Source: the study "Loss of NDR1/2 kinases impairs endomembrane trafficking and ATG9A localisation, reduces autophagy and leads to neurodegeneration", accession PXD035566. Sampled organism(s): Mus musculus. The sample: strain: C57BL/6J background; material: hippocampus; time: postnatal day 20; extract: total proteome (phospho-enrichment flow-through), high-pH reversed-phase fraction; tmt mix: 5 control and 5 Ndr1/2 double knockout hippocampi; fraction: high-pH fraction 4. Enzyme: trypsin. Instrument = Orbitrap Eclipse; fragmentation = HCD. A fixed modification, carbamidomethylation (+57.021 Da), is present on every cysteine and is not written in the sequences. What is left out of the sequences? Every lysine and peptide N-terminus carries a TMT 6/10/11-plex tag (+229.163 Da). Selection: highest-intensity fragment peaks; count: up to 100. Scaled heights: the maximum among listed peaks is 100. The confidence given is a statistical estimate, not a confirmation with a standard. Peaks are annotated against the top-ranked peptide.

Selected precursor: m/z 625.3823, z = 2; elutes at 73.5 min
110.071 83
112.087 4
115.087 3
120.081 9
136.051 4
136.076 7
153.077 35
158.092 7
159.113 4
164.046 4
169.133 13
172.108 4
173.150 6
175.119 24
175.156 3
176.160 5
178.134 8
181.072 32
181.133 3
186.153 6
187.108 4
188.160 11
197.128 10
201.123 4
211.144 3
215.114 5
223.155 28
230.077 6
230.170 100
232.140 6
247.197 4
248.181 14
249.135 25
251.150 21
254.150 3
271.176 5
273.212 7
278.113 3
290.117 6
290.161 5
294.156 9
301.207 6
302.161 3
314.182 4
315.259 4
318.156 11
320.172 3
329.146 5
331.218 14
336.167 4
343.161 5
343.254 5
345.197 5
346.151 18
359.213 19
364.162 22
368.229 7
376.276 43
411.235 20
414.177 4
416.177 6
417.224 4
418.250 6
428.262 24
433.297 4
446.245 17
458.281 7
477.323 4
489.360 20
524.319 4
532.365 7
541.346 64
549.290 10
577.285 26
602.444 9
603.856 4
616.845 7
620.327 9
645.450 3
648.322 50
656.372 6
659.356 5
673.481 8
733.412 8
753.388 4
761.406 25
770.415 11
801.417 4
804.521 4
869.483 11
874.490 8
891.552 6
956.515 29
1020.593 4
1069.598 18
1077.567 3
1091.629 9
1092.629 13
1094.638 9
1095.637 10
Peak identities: 376.28 (y(1) +K) | 489.36 (y(2) +I) | 602.44 (y(3) +I) | 673.48 (y(4) +A) | 804.52 (y(5) +M) | 891.55 (y(6) +S) | 359.21 (b(1) +E) | 446.25 (b(2) +S) | 577.29 (b(3) +M) | 648.32 (b(4) +A) | 761.41 (b(5) +I) | 874.49 (b(6) +I) | 331.22 (a(1)) | 418.25 (a(2)) | 549.29 (a(3)) | 620.33 (a(4)) | 733.41 (a(5)) | 290.12 (int. SMA) | 230.17 (intact tag)
Candidates:
- ESMAIIK (prob. 0.99)
Modifications: only the fixed ones
Monoisotopic mass: 1248.7517 Da
Mass error: -1.4 ppm
Matched intensity: 32%
Backbone bonds with an ion: 6 of 6
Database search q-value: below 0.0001
Protein: Ras-related GTP-binding protein C (Rragc, Q99K70)
Organism: Mus musculus
Measured neutral mass: 1248.750 Da